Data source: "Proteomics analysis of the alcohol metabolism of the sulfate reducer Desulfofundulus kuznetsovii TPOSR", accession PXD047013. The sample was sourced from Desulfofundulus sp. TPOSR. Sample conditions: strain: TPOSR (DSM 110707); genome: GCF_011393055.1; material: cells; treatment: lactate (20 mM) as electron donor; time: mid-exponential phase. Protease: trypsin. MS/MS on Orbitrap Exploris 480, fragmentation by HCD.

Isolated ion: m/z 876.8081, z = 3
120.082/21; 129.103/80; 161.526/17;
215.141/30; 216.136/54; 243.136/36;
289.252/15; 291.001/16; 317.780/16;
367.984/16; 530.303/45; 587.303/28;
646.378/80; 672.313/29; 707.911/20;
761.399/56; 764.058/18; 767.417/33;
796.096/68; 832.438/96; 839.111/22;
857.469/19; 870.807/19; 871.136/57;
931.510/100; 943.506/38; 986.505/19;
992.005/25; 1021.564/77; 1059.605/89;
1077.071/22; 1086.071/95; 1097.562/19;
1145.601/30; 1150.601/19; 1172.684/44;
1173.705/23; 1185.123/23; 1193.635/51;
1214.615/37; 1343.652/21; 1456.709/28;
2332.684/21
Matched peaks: 646.378 (y6); 761.399 (y7 +D); 832.438 (y8 +A); 931.510 (y9 +V); 1059.605 (y10 +K); 530.303 (y10++); 1172.684 (y11 +I); 707.911 (y13++ +EI); 943.506 (y17++); 1021.564 (y19++ +GV); 1086.071 (y20++ +E); 1193.635 (y22++ +SK); 796.096 (y22+++); 839.111 (y23+++ +E); 243.136 (b2 +IE); 587.303 (b5 +SKE); 1343.652 (b12); 672.313 (b12++); 1456.709 (b13 +I); 992.005 (b18++); 1077.071 (b20++ +GI); 1185.123 (y22-NH3++); 215.141 (a2); 870.807 (parent-H2O+++); 871.136 (parent-NH3+++); 216.136 (int SK)
Top candidate: IESKEGVENLDEIIKVADGIMVAR
Probability correct: 99%
Chemical formula: C113H194N30O39S
Backbone bonds with an ion: 14 of 23
Neutral mass: 2627.402 Da